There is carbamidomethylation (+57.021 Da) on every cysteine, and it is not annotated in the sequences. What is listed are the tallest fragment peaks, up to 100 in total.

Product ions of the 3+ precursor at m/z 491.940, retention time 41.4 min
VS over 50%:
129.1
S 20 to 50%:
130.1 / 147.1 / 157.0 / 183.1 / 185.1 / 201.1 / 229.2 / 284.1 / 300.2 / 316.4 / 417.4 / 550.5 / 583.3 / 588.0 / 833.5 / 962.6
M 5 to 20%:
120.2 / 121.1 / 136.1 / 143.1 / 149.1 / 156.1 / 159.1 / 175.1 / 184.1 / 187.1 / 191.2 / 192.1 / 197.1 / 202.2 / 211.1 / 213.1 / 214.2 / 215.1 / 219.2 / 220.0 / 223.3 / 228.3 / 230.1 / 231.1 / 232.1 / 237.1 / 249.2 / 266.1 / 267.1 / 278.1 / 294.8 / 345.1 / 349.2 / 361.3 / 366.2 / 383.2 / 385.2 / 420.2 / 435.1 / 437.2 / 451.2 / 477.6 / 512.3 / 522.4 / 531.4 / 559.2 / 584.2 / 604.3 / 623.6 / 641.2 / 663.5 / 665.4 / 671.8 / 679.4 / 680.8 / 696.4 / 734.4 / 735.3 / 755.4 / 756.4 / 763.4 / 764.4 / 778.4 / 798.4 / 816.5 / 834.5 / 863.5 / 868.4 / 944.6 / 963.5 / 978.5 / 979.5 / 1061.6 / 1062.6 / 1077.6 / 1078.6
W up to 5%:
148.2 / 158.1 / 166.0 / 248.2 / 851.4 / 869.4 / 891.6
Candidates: {"IDAIVEHIAEVHK": "99%"}
Mods: none | Calculated mass: 1472.7987 Da | Cleavages seen: 10 of 12 | From protein: Protein translocase subunit SecA 2 (secA2, A0QYG9) | Precursor neutral mass: 1472.798 Da | Residues the ladder does not order: V5-E6, A9-E10
Ion assignments: 129.1 -> y1-H2O, 147.1 -> y1, 229.2 -> b2, 300.2 -> b3, 201.1 -> a2, 583.3 -> y5, 417.4 -> y7^2, 284.1 -> y2, 588.0 -> y10^2, 962.6 -> y8 or b9, 833.5 -> y7, 680.8 -> y12^2, 623.6 -> y11^2, 531.4 -> y9^2, 1061.6 -> y9, 383.2 -> y3, 696.4 -> y6, 385.2 -> a4, 679.4 -> y6-NH3, 584.2 -> y5 iso1, 1062.6 -> y9 iso1, 512.3 -> y4 or b5, 816.5 -> y7-NH3, 778.4 -> b7, 834.5 -> y7 iso1, 211.1 -> b2-H2O, 891.6 -> b8

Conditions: The sample material stems from Mycolicibacterium smegmatis. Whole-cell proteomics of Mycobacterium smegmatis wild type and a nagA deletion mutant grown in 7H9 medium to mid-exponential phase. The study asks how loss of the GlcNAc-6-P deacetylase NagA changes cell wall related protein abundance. Recorded for this sample: material: whole cells; medium: Middlebrook 7H9; time: mid-exponential phase (OD600 0.8); genotype: nagA deletion mutant. Enzymatic digestion was performed using trypsin. Instrument used: Orbitrap Fusion. Fragment tolerance: 0.5 m/z.